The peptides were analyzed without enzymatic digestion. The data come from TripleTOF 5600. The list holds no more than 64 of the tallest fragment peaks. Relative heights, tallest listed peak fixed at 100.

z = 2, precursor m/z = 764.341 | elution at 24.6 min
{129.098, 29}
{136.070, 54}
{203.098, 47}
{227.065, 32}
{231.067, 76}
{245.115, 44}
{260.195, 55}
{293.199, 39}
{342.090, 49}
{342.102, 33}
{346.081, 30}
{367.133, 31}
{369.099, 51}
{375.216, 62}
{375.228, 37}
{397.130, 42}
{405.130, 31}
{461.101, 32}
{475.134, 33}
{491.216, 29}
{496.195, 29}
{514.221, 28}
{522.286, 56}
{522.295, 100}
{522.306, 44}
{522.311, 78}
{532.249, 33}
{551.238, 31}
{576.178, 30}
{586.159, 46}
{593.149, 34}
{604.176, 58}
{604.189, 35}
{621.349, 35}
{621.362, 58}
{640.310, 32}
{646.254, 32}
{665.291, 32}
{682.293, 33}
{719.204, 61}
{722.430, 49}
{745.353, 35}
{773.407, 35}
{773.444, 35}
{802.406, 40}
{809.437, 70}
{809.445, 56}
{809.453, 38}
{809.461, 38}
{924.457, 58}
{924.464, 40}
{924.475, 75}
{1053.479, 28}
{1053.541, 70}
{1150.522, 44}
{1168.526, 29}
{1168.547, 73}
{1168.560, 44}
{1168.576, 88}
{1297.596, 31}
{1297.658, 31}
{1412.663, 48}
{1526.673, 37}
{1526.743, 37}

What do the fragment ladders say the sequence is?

With m/z 764.341 and charge 2+, the precursor has a neutral mass of 1526.667 Da.

Take water plus a proton (19.018) as the start and read the y series from the C-terminus:
y2 260.195: +241.177 = a gap, perhaps K + L/I
y3 375.228: +115.033 = D
y4 522.295: +147.067 = F
y5 621.362: +99.067 = V
y7 809.437: +188.075 = a gap, perhaps G + M, or S + T
y8 924.464: +115.027 = D
y10 1168.547: +244.083 = a gap, perhaps D + E, or M(+15.99) + P
y11 1297.596: +129.049 = E
How far from the last y ion to MH+? 230.08 = a gap, perhaps E + T

Here is the b series, read from the N-terminus and starting from a proton (1.007):
b2 231.067: +230.060 = maybe D + D
b4 475.134: +244.067 = a gap, perhaps D + E
b5 604.176: +129.042 = E
b6 719.204: +115.028 = D

The complement of y 1168.547 lies 115.00 from b 475.134: D

From these steps alone: {230.060}EDED{188.075}VFD{241.177}.

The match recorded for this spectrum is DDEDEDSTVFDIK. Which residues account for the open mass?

DD weighs 230.054, for the gap of 230.060.
ST weighs 188.080, for the gap of 188.075.
IK weighs 241.179, for the gap of 241.177.
Whole peptide: calculated 1526.626 Da, measured 1526.667.

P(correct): 0.90
Peaks accounted for: 231.067 [b2] | 260.195 [y2] | 342.090 [b3-H2O] | 375.228 [y3] | 475.134 [b4] | 522.295 [y4] | 576.178 [a5] | 586.159 [b5-H2O] | 604.176 [b5] | 621.362 [y5] | 640.310 [y11-H2O^2+] | 719.204 [b6] | 722.430 [y6] | 809.437 [y7] | 924.464 [y8] | 1053.479 [y9] | 1150.522 [y10-H2O] | 1168.547 [y10] | 1297.596 [y11] | 1412.663 [y12]